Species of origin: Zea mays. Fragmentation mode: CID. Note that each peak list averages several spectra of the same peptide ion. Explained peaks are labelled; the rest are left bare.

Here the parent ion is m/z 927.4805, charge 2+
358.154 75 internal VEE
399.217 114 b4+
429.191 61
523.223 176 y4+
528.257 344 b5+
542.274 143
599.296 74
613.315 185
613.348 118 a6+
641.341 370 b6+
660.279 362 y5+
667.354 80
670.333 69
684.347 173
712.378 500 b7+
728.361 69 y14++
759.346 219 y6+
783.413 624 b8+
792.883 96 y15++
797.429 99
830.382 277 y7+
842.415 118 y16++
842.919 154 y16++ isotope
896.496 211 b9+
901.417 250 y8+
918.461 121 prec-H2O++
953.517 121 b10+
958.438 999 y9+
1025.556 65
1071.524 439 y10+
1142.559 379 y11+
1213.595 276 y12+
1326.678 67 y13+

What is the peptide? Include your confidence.
1. AVVEELAALGAAVHTC[Carbamidomethyl]SR	99%

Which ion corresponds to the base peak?
The signal at m/z 958.438 is annotated y9+: the last 9 residues (GAAVHTCSR), charge 1+.

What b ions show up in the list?
b4, b5, b6, b7, b8, b9 and b10.

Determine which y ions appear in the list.
y4, y5, y6, y7, y8, y9, y10, y11, y12, y13, y14, y15 and y16.